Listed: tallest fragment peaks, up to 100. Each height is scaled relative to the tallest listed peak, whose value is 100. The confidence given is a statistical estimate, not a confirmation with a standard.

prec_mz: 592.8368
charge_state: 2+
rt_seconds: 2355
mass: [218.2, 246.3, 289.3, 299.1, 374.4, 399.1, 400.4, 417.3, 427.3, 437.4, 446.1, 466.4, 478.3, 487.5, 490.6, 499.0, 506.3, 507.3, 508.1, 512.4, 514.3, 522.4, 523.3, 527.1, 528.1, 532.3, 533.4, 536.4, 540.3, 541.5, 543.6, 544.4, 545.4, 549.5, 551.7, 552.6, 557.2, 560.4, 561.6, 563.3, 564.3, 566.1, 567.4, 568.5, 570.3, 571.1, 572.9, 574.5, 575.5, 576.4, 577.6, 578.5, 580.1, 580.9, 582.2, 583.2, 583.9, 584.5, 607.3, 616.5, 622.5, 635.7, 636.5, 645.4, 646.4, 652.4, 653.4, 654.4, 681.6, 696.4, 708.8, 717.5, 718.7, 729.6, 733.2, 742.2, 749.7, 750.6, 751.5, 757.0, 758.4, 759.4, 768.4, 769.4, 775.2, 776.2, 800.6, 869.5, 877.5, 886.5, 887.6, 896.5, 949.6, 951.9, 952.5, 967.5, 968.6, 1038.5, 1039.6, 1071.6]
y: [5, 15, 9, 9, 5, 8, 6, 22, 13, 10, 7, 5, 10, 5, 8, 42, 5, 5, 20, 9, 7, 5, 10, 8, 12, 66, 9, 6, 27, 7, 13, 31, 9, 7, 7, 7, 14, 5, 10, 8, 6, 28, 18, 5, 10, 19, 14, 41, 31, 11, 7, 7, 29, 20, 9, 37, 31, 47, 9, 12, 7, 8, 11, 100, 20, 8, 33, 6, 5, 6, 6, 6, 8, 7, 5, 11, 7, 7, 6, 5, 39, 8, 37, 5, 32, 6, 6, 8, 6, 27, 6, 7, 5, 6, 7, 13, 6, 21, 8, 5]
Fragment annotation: [(218.2, "y2 +AK"), (289.3, "y3 +A"), (417.3, "y4 +Q"), (532.3, "y5 +D"), (645.4, "y6 +L"), (758.4, "y7 +L"), (886.5, "y8 +Q"), (508.1, "y9 2+ +Q"), (1071.6, "y10 +G"), (299.1, "b3 +LGQ"), (427.3, "b4 +Q"), (540.3, "b5 +L"), (653.4, "b6 +L"), (768.4, "b7 +D"), (896.5, "b8 +Q"), (967.5, "b9 +A"), (1038.5, "b10 +A"), (514.3, "y5-H2O"), (869.5, "y8-NH3"), (523.3, "b5-NH3"), (636.5, "b6-NH3"), (949.6, "b9-H2O"), (399.1, "a4 or y4-H2O"), (583.9, "p-H2O 2+"), (533.4, "y5 13C"), (541.5, "b5 13C"), (646.4, "y6 13C"), (654.4, "b6 13C"), (759.4, "y7 13C"), (769.4, "b7 13C"), (887.6, "y8 13C"), (968.6, "b9 13C"), (1039.6, "b10 13C")]
Candidate: LGQQLLDQAAK
Confidence in the match: 99%
PTMs: none; Elemental formula: C51H89N15O17; Precursor mass error: +2.5 ppm; Bond coverage: 10 of 10; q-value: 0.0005; Neutral mass: 1183.659 Da; Order not shown by the fragments: none

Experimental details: Sample source (organism): Magallana gigas. Sample conditions: material: gill mitochondria. Proteolytic enzyme: trypsin. Fragment ions were generated by CID. The fragment scans are low resolution (about ±0.5 m/z).